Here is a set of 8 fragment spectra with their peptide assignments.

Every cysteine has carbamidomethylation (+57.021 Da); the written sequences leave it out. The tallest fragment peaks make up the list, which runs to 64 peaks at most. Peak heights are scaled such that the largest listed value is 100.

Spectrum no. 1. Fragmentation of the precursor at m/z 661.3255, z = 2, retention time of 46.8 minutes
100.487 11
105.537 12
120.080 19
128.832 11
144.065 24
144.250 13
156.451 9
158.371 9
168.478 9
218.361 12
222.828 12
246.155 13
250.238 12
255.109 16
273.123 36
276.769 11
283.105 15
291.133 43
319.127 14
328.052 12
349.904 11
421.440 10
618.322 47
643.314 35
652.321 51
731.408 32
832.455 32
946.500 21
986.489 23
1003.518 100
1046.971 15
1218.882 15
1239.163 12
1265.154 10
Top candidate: (+42.01)-EFGNTLEDKAR
Match confidence: 0.99
Fragment ions:
y9 1003.518
p-H2O²⁺ 652.321
y5 618.322
a2 291.133
y6 731.408
y7 832.455
a1 144.065
y9-NH3 986.489
y8 946.500
Imm-F 120.080
b2 319.127
y2 246.155

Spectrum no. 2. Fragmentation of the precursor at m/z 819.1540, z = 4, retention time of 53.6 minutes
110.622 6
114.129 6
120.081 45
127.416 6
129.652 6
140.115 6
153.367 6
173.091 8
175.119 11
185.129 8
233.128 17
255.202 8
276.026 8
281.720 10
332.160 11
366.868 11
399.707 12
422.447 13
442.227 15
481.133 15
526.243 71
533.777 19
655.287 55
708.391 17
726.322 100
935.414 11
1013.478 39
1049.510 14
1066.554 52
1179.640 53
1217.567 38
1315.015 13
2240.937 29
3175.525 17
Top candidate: LAQEKPVGQDIPYAAM(+15.99)GGLTGFSSLAEGYMR
Match confidence: 0.90
Fragment ions:
y6 726.322
y4 526.243
y5 655.287
b11 1179.640
b10 1066.554
Imm-F 120.081
y9 1013.478
y11 1217.567
b10²⁺ 533.777
b4 442.227
b10-NH3 1049.510
y1 175.119
int. PYA 332.160
b2 185.129

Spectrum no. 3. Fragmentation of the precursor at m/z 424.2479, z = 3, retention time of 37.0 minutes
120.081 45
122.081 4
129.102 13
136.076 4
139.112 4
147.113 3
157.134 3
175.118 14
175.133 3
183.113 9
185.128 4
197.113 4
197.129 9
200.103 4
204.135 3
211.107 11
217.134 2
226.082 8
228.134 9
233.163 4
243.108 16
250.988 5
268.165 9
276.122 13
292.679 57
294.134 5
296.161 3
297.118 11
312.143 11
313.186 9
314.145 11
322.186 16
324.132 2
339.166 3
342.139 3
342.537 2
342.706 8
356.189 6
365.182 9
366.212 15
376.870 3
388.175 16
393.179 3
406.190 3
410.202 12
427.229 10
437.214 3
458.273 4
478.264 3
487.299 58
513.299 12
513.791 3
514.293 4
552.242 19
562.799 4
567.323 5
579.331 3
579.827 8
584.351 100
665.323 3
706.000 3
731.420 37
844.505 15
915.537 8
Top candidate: LNQALFPPSKR
Match confidence: 0.99
Fragment ions:
y5 584.351
y4 487.299
y5²⁺ 292.679
Imm-F 120.081
y6 731.420
int. NQ 243.108
y7 844.505
y6²⁺ 366.212
y1 175.118
b4-NH3 410.202
y9-H2O²⁺ 513.299
int. NQA 314.145
b2-NH3 211.107
b4 427.229
int. QAL 313.186
b2 228.134
y8 915.537
b3 356.189
y5-NH3 567.323
int. QA 200.103
int. AL 185.128
y9-NH3²⁺ M+1 514.293
y8²⁺ 458.273
y9-NH3²⁺ 513.791
b3-NH3 339.166
int. AL-CO 157.134
y10²⁺ 579.331

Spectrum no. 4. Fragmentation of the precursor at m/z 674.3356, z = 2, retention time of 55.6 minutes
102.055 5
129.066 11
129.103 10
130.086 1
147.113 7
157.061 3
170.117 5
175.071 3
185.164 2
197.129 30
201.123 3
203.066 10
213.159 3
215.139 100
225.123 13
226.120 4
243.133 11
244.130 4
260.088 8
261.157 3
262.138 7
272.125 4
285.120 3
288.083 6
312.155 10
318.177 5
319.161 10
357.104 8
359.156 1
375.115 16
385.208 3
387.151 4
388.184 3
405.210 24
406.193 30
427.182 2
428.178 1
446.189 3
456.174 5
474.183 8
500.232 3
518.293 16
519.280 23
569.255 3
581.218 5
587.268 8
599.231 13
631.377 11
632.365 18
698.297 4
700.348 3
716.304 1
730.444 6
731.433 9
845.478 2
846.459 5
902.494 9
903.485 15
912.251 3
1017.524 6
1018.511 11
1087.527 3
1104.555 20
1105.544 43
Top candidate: EISDGDVIISGN(+0.98)K
Match confidence: 0.99
Fragment ions:
a2 215.139
y11 1105.544
y4 406.193
y5 519.280
y6 632.365
int. SDGD 375.115
y9 903.485
b6-H2O 599.231
b2-H2O 225.123
b2 243.133
y10 1018.511
b3-H2O 312.155
y1-H2O 129.103
y3 319.161
int. SD 203.066
y7 731.433
int. SDG 260.088
y2 262.138
y1 147.113
int. DGD 288.083
a1 102.055
y8 846.459
b7-H2O 698.297
y2-H2O 244.130
int. GDV 272.125
int. DGDV 387.151
int. GDVI 385.208
int. VI 213.159
int. IS 201.123
y11-H2O 1087.527
int. SD-CO 175.071
y4-H2O 388.184
b4-H2O 427.182
int. VI-CO 185.164
y1-NH3 130.086
b7 716.304

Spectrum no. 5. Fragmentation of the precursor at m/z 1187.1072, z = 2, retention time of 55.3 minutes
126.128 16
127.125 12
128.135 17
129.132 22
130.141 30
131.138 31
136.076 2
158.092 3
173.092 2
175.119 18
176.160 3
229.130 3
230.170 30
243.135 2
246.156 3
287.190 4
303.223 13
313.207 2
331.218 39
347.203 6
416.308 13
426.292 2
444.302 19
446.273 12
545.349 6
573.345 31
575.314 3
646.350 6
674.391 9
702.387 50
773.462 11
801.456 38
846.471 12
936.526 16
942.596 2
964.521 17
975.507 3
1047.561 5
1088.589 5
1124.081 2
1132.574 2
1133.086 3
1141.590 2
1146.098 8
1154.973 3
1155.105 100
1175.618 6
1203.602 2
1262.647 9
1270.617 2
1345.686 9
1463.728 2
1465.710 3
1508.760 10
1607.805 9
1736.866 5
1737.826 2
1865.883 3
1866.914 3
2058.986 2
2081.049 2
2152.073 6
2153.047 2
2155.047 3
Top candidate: TKTIEEVYM(+15.99)SSIESLAEVTAR
Match confidence: 0.90
Fragment ions:
y1 175.119
y4 446.273
y8 846.471
y14-CH4SO 1508.760
y13-CH4SO 1345.686
y12 1262.647
y11 1175.618
y3 347.203
y6 646.350
y10 1088.589
y16-CH4SO 1736.866
y2-NH3 229.130
y5 575.314
y9 975.507
y2 246.156
y1-NH3 158.092
b13-CH4SO 1463.728
Imm-Y 136.076

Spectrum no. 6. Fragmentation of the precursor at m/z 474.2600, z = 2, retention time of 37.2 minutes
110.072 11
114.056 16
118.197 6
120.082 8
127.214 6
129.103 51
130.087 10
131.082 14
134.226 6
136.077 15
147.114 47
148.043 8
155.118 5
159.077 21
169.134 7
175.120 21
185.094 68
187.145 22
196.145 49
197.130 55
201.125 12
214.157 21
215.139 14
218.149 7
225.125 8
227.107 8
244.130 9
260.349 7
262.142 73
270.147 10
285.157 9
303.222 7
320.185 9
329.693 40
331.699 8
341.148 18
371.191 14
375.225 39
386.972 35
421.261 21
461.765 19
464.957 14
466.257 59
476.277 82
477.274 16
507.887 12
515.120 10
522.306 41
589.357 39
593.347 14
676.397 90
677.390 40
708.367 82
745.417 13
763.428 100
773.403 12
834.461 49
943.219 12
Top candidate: (+42.01)-AASSLTIDK
Match confidence: 0.99
Fragment ions:
y7 763.428
y6 676.397
y4 476.277
y2 262.142
b2 185.094
int. LT-H2O 197.130
y1-H2O 129.103
y8 834.461
y1 147.114
y6-H2O²⁺ 329.693
y5 589.357
y3 375.225
int. LT-CO 187.145
int. AS 159.077
b4-H2O 341.148
b1 114.056
int. LT 215.139
int. AS-CO 131.082
y7-H2O 745.417
int. SL 201.125
y1-NH3 130.087
a3 244.130

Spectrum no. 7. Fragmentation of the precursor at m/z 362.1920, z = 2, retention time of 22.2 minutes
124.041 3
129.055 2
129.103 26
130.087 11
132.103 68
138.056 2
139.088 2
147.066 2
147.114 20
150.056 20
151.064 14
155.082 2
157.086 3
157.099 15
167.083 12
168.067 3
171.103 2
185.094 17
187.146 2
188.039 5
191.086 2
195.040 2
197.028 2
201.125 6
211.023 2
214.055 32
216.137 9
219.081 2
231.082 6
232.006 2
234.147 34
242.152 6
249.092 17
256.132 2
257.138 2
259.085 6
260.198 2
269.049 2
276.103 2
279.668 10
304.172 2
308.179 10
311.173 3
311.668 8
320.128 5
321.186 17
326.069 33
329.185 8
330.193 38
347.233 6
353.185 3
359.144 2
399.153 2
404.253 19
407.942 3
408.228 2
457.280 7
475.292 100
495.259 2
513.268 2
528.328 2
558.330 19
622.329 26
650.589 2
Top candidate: TM(+15.99)AGLSK
Match confidence: 0.99
Fragment ions:
y5 475.292
p-CH4SO²⁺ 330.193
y2 234.147
y6 622.329
y1-H2O 129.103
y1 147.114
y4 404.253
y6-CH4SO 558.330
b2 249.092
b2-CH4SO 185.094
y1-NH3 130.087
y6-CH4SO²⁺ 279.668
y2-H2O 216.137
y6²⁺ 311.668
int. AGLS 329.185
y5-H2O 457.280
int. AGL 242.152
b2-H2O 231.082
y3 347.233
b3 320.128
p-H2O²⁺ 353.185
b6-CH4SO 513.268
int. M(+15.99)AG 276.103
b3-CH4SO 256.132
b4-H2O 359.144

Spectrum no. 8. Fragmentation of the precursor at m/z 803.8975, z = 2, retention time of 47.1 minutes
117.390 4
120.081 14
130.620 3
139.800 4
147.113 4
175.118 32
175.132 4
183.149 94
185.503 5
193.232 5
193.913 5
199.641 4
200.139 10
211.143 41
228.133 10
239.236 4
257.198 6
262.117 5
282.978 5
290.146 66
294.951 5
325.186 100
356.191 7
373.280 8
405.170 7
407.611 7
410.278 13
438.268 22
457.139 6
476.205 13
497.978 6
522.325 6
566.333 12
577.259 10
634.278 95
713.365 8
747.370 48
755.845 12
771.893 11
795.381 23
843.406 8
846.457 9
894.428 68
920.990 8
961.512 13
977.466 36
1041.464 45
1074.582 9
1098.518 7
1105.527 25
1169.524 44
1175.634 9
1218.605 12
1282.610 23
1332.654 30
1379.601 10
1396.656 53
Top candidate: PINLQM(+15.99)FIGTADDR
Match confidence: 0.99
Fragment ions:
b3 325.186
y6 634.278
a2 183.149
y8 894.428
y2 290.146
y12 1396.656
y7 747.370
y9 1041.464
y10 1169.524
b2 211.143
y9-CH4SO 977.466
y1 175.118
y12-CH4SO 1332.654
y10-CH4SO 1105.527
p-NH3²⁺ 795.381
y11 1282.610
b4 438.268
Imm-F 120.081
y4 476.205
a4 410.278
y11-CH4SO 1218.605
b5 566.333
p-CH4SO²⁺ 771.893
int. IN 228.133
int. IN-CO 200.139
y5 577.259
b7-NH3 843.406
b6 713.365
int. NLQ 356.191
y3 405.170

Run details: Origin (species): Homo sapiens. The digestion used trypsin. Acquired with HCD fragmentation.